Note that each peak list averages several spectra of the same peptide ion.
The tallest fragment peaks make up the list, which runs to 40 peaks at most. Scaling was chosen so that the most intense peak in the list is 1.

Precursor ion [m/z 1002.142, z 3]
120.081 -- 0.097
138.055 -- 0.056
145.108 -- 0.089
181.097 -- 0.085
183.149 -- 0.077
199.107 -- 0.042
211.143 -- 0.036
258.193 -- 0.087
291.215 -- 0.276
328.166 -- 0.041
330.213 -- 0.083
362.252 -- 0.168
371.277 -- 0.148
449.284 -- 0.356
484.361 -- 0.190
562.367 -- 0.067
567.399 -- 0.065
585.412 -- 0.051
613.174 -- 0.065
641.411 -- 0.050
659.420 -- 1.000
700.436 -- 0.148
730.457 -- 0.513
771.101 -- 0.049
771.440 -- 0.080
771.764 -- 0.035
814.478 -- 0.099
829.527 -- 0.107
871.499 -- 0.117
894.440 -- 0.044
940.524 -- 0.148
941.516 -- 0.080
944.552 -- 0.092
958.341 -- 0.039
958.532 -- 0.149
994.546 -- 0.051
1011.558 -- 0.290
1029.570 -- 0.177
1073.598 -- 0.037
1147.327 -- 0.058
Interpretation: (itraq4)-LILTDNGSAPTFC(cam)S(ph)DDEDVAPLSAK(itraq4), likely / (itraq4)-LILTDNGSAPT(ph)FC(cam)SDDEDVAPLSAK(itraq4), long shot
Protein: Protein FAM193A (Fam193a, Q8CGI1); Protein positions: 280-304; Taxon: Mus musculus
Peak identities (best match): {"F immonium": 120.081, "tag ion": 145.108, "internal PT-H2O": 181.097, "internal PL-CO": 183.149, "internal PT": 199.107, "internal PL": 211.143, "b1": 258.193, "y1": 291.215, "y5²⁺": 330.213, "y2": 362.252, "b2": 371.277, "y3": 449.284, "b3": 484.361, "y4": 562.367, "b4-H2O": 567.399, "b4": 585.412, "y5-H2O": 641.411, "y5": 659.420, "b5": 700.436, "y6": 730.457, "b6": 814.478, "y7": 829.527, "b7": 871.499, "b8-H2O": 940.524, "b8-H2O iso1": 941.516, "y8": 944.552, "b8": 958.532, "b9-H2O": 1011.558, "b9": 1029.570, "y9": 1073.598}

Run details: This sample is of Mus musculus origin. Fragmented by HCD.